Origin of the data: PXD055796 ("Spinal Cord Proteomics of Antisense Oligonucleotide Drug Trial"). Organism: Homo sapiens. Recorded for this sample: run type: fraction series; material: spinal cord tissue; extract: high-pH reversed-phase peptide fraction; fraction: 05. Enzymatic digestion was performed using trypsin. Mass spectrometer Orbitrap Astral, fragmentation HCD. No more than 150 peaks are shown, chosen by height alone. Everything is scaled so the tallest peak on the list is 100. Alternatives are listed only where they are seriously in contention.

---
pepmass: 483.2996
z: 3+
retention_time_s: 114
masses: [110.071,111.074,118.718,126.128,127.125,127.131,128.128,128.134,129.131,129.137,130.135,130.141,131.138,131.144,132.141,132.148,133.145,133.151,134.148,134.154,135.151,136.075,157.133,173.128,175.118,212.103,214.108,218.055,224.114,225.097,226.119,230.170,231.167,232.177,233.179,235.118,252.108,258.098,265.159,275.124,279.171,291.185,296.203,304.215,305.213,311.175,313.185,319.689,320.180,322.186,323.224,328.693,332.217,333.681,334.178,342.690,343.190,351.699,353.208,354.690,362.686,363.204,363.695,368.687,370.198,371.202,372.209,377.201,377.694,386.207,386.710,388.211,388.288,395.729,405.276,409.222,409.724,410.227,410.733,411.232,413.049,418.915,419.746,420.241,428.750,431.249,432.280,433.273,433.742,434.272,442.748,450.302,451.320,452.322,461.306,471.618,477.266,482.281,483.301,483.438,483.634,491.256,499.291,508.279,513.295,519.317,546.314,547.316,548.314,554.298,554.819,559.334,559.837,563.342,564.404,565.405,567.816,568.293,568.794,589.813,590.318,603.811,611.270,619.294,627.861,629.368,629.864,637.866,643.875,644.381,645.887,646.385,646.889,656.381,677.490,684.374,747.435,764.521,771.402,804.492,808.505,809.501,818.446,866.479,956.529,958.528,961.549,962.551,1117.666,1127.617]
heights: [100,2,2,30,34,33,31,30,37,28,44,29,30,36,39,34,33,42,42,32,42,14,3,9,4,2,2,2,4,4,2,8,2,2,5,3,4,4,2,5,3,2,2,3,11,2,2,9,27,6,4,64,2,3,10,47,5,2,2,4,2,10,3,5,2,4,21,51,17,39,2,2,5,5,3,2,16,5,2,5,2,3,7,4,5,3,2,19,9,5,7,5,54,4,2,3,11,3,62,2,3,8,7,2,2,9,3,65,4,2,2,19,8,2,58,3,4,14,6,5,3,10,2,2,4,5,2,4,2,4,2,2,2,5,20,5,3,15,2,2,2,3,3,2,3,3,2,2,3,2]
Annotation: y_1 +K(tmtpro) (451.320); y_2 +L (564.404); y_3 +I (677.490); y_4 +S (764.521); b_1 +(tmtpro)-Q (433.273); b_2 +N (547.316); b_3 +H (684.374); b_3++ (342.690); b_4 +S (771.402); b_4++ (386.207); b_5++ +I (442.748); b_6++ +L (499.291); b_3-NH3++ (334.178); b_4-H2O++ (377.201); b_4-NH3++ (377.694); b_5-H2O (866.479); b_5-H2O++ (433.742); a_1 (405.276); a_2 (519.317); a_3 (656.381); precursor+++ (483.301); int(NH-CO) (224.114); int(HS) (225.097); int(NH) (252.108); Imm-H (110.071); cleaved tag (305.213); tag reporter (126.128); tag reporter (127.125); tag reporter (127.131); tag reporter (128.128); tag reporter (128.134); tag reporter (129.131); tag reporter (129.137); tag reporter (130.135); tag reporter (130.141); tag reporter (131.138); tag reporter (131.144); tag reporter (132.141); tag reporter (132.148); tag reporter (133.145); tag reporter (133.151); tag reporter (134.148); tag reporter (134.154); tag reporter (135.151); Imm-H iso1 (111.074); b_3++ iso1 (343.190); b_4++ iso1 (386.710); b_1 iso1 (434.272); y_1 iso1 (452.322); precursor+++ iso1 (483.634); b_2 iso1 (548.314); y_2 iso1 (565.405)
Shortlist:
#1 (tmtpro)-QNHSILK(tmtpro): very high, 98%
Modified residues: a TMTpro tag on the N-terminus and a TMTpro tag on K7 | Monoisotopic mass: 1446.8804 Da | Precursor mass error: -2.4 ppm | Share of listed intensity explained: 72% | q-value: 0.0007 | Taxon: Homo sapiens | Precursor neutral mass: 1446.877 Da | Stretches of unproven order: none